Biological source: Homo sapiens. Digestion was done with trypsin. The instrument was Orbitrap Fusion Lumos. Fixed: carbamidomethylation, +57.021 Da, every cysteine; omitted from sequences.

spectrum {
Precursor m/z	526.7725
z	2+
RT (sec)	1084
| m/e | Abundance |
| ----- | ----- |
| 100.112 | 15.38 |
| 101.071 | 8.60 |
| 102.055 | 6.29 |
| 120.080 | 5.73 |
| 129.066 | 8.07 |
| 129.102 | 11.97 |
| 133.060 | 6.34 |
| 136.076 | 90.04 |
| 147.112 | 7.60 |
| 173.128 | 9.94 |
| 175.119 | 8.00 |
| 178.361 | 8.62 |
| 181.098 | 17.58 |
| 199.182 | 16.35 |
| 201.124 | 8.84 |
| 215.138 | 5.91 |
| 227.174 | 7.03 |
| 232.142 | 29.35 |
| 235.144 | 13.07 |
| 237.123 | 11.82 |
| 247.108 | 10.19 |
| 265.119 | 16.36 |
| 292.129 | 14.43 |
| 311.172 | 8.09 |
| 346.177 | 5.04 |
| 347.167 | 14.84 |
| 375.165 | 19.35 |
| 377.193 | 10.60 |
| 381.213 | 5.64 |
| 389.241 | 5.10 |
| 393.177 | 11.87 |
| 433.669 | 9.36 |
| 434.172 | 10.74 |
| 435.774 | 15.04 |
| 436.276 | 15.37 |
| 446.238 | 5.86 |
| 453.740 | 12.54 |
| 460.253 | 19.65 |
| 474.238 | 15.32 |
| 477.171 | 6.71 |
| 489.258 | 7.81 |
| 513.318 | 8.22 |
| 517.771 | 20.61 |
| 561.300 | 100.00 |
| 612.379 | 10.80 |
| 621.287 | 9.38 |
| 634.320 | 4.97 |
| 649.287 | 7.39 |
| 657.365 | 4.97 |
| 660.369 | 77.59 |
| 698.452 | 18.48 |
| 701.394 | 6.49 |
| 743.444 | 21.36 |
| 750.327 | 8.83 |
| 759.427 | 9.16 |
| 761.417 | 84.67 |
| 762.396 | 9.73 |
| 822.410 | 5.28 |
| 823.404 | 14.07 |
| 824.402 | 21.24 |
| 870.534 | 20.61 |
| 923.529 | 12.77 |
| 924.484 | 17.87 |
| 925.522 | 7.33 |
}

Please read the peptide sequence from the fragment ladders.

Given a precursor m/z of 526.7725 and a charge of 2+, the neutral mass equals 1051.530 Da.

From the C-terminus, the y series, with water plus one proton (19.018) as its origin:
y1 175.119: +156.101 = R
y2 232.142: +57.023 = G
y3 347.167: +115.025 = D
y4 460.253: +113.086 = L/I
y5 561.300: +101.047 = T
y6 660.369: +99.069 = V
y7 761.417: +101.048 = T
y8 924.484: +163.067 = Y
MH+ minus the last y ion: 128.05 = a gap that fits Q, or A + G (order open)

We read the b series from the N-terminus, starting from a proton (1.007):
b ion 129.066: +128.059 = a gap that fits Q, or A + G (order open)
b ion 292.129: +163.063 = Y
b ion 393.177: +101.048 = T

From these steps alone: <gap 128.059>YTVTLDGR. Read L as L or I.

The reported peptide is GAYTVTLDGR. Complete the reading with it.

GA weighs 128.059, for the gap of 128.059.
Calculated mass 1051.530 Da; observed 1051.530 Da.

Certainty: 99%
Peak assignments: [(101.07, "a2"), (129.07, "b2"), (136.08, "imm Y"), (173.13, "internal TV-28"), (175.12, "y1"), (201.12, "internal TV"), (215.14, "internal TL"), (232.14, "y2"), (237.12, "internal YT-28"), (247.11, "internal YT-18"), (265.12, "internal YT"), (292.13, "b3"), (347.17, "y3"), (375.17, "b4-18"), (381.21, "y7^2"), (393.18, "b4"), (453.74, "y8-18^2"), (460.25, "y4"), (474.24, "b5-18"), (489.26, "y9-18^2"), (517.77, "precursor-18^2"), (561.30, "y5"), (660.37, "y6"), (761.42, "y7"), (924.48, "y8")]